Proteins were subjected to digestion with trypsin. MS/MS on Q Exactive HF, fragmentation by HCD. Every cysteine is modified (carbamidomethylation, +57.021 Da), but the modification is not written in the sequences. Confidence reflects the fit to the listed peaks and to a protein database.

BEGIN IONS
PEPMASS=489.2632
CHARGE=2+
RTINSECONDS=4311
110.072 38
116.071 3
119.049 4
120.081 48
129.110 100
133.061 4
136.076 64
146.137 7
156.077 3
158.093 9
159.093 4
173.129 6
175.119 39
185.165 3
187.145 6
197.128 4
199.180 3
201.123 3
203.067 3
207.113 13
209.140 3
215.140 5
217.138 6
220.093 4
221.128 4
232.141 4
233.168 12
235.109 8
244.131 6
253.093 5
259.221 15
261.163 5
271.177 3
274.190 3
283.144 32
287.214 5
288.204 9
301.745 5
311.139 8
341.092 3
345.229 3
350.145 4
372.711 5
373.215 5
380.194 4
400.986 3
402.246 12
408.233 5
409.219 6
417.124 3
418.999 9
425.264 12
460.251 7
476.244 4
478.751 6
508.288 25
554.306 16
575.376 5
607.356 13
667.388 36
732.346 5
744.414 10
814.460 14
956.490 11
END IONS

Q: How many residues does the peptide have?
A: A total of 7 residues.

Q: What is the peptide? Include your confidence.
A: YFLEHLR 0.99

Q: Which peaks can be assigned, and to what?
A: 175.119 y(1) +R | 288.204 y(2) +L | 425.264 y(3) +H | 554.306 y(4) +E | 667.388 y(5) +L | 814.460 y(6) +F | 311.139 b(2) +YF | 158.093 y(1)-NH3 | 271.177 y(2)-NH3 | 408.233 y(3)-NH3 | 283.144 a(2) | 261.163 FL internal | 380.194 LEH internal | 110.072 imm(H) | 120.081 imm(F) | 136.076 imm(Y)